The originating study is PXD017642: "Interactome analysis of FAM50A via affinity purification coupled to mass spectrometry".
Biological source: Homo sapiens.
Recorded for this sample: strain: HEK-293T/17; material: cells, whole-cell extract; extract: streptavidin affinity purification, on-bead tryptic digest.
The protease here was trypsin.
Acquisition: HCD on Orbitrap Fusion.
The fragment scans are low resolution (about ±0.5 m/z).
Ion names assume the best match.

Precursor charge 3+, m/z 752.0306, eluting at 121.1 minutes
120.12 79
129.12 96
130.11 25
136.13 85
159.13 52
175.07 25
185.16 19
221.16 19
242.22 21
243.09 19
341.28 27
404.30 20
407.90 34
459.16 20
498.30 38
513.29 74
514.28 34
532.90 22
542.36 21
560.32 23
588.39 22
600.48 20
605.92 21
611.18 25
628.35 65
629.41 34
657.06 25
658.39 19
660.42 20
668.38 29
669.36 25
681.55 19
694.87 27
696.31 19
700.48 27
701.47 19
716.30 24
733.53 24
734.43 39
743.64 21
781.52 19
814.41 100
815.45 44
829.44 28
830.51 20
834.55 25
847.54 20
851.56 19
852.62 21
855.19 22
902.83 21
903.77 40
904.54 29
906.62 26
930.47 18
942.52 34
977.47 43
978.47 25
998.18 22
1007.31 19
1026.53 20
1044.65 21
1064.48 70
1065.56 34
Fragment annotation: 175.07 = y1 +R | 185.16 = y3++ +GH | 513.29 = y5 +GS | 628.35 = y6 +D | 814.41 = y7 +W | 407.90 = y7++ | 977.47 = y8 +Y | 1064.48 = y9 +S | 532.90 = y9++ | 657.06 = y11++ +TF | 834.55 = y14++ +IEI | 1007.31 = y17++ +SEE | 242.22 = b2 +IK | 700.48 = b6 | 829.44 = b7 +E | 942.52 = b8 +I | 998.18 = y17-H2O++ | 120.12 = F immonium | 136.13 = Y immonium | 159.13 = W immonium | 514.28 = y5 iso1 | 629.41 = y6 iso1 | 815.45 = y7 iso1 | 978.47 = y8 iso1 | 1065.56 = y9 iso1
Suggested sequence: IKSEEIEITFSYWDGSGHR
Conf.: high
Modifications: none; Elemental formula: C101H148N26O33; Monoisotopic mass: 2253.0702 Da; Precursor mass error: -0.1 ppm; Bonds covered: 12 of 18; Precursor neutral mass: 2253.070 Da; Order taken from the database: I1-K2, S3-E5, T9-F10, G15-S16, G17-H18